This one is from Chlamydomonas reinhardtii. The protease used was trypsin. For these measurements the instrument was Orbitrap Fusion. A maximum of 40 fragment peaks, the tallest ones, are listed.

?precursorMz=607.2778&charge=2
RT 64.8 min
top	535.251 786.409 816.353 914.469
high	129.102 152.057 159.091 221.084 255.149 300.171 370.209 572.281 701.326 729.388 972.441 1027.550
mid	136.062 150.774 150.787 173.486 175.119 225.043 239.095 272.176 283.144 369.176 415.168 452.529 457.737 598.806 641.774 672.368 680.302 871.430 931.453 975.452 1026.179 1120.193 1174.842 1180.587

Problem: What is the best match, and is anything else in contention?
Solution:
1. SGPGVDEYFSR (almost certain)

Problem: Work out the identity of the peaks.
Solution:
175.119 → y_1+
369.176 → int PGVD
535.251 → y_9++
572.281 → y_4+
701.326 → y_5+
816.353 → y_6+
972.441 → y_8+

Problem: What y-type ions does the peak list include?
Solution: y1, y4, y5, y6, y8 and y9.

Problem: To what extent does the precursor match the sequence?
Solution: A theoretical m/z of 607.2778 puts the error at -0.1 ppm.